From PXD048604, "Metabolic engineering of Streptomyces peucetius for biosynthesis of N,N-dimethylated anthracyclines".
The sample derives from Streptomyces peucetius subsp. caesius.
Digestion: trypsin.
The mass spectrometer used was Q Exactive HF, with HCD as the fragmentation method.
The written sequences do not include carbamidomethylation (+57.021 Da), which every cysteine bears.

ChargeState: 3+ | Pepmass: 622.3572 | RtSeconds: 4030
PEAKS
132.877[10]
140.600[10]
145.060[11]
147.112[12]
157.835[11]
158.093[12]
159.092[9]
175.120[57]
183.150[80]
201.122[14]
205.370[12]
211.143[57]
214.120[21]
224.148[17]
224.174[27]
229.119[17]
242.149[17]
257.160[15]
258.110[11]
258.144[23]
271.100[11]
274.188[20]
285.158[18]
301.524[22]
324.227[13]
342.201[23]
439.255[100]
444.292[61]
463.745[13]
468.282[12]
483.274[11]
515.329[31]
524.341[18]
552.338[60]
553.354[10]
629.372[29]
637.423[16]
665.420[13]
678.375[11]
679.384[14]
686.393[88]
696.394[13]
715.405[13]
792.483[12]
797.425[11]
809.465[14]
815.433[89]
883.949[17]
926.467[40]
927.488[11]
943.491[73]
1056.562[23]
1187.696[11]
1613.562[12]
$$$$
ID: SGLPLLDLIQEGNAGLVR - very high
PTMs: none
Error: +4.3 ppm
Matched intensity: 76%
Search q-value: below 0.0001
Residues whose order the peaks leave open: S1-G2, P4-L5, L6-D7, G15-L16
Fragment annotation: 145.060 b2; 158.093 y1-17; 175.120 y1; 183.150 internal LP-28; 201.122 internal LD-28; 211.143 internal LP; 229.119 internal LD; 242.149 internal IQ; 257.160 y2-17; 258.110 internal QE; 258.144 b3; 274.188 y2; 324.227 internal LPL; 342.201 internal LLD; 439.255 internal PLLD; 444.292 y4; 463.745 y9-17(2+); 468.282 b5; 515.329 y5; 552.338 internal PLLDL; 629.372 y6; 665.420 internal PLLDLI; 678.375 b7-18; 686.393 y7; 696.394 b7; 797.425 y8-18; 809.465 b8; 815.433 y8; 926.467 y9-17; 943.491 y9; 1056.562 y10